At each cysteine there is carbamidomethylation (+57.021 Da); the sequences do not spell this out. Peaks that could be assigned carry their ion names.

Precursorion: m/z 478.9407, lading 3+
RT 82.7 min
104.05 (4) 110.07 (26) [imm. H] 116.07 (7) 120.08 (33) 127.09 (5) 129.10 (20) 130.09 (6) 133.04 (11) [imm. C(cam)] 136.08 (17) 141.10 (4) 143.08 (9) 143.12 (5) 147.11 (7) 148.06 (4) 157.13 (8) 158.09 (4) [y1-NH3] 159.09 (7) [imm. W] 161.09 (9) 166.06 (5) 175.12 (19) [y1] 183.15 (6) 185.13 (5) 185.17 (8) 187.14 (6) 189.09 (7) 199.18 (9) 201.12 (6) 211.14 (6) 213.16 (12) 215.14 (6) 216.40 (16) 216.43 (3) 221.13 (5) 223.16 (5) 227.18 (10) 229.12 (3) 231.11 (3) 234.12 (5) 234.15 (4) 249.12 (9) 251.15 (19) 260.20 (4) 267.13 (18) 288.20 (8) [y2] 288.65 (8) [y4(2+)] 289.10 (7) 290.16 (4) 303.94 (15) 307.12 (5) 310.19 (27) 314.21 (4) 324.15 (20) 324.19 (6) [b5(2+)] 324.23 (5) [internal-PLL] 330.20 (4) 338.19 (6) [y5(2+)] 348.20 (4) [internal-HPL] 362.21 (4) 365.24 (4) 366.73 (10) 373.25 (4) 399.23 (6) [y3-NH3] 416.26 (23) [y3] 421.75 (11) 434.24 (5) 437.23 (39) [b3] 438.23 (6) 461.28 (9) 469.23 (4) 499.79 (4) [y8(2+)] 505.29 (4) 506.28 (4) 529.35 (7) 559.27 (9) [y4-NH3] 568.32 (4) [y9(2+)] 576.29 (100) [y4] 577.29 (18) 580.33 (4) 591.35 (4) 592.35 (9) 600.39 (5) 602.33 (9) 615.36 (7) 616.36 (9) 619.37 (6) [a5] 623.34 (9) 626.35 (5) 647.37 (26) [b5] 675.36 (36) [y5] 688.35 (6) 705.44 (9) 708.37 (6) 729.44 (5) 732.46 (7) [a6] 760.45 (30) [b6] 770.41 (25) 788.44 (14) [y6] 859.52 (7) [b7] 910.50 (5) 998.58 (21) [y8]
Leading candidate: LWHPLLVCQIR (0.99)
PTMs: only the fixed ones
Formula: C67H107N19O14S
Calculated mass: 1433.7966 Da
Precursor mass error: +2.6 ppm
Explained intensity: 41%
Cleavages seen: 8 of 10
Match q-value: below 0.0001
Taxon: Mus musculus
Observed mass: 1433.800 Da
Order not fixed by the main ion series: L1-W2, P4-L5

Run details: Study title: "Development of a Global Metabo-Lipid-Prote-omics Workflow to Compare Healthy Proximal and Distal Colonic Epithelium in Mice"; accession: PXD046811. The sample material stems from Mus musculus. Sample conditions: genotype: wild type; health: healthy. Peptides were generated by digestion with trypsin. Instrument: Q Exactive HF-X; fragmentation: HCD.